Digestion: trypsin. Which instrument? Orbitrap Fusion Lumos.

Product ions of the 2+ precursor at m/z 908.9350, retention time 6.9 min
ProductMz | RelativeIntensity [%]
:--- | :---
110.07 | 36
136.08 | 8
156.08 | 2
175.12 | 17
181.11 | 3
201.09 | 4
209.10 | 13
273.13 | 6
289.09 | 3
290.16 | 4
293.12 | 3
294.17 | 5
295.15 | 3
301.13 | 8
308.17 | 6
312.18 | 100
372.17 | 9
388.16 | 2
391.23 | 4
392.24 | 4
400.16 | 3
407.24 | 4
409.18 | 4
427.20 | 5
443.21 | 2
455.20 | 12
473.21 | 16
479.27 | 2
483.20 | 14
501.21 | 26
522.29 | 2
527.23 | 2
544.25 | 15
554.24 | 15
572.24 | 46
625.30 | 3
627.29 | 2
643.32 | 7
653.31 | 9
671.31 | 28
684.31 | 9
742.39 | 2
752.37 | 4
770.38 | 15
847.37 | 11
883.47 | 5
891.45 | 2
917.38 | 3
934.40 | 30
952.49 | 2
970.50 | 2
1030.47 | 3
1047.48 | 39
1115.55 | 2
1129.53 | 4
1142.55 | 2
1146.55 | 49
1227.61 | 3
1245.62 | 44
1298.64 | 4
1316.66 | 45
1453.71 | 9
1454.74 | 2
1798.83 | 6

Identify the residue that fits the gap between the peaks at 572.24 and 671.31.
Peak-to-peak difference 99.07; matches valine (V), residue mass 99.07.

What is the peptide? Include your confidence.
EAYHAVVLSYGAEDHR
Probability: 99%

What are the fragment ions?
imm. H 110.07, imm. Y 136.08, y1 175.12, int HA-28 181.11, b2 201.09, int HA 209.10, int YH-28 273.13, y2-18 294.17, y2-17 295.15, int YH 301.13, int HAV 308.17, y2 312.18, int AYH 372.17, int HAVV 407.24, y3 427.20, a4 473.21, b4-18 483.20, b4 501.21, a5 544.25, b5-18 554.24, b5 572.24, y5 627.29, a6 643.32, b6-18 653.31, b6 671.31, y6 684.31, a7 742.39, b7-18 752.37, b7 770.38, y7 847.37, b8 883.47, y8-17 917.38, y8 934.40, b9-18 952.49, b9 970.50, y9-17 1030.47, y9 1047.48, b10-18 1115.55, y10-17 1129.53, y10 1146.55, y11-18 1227.61, y11 1245.62, y12-18 1298.64, y12 1316.66, y13 1453.71

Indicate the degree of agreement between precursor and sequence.
The m/z calculates to 908.9343, so the error is +0.8 ppm.

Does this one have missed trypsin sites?
Zero.

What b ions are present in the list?
b2, b4, b5, b6, b7, b8 and b9.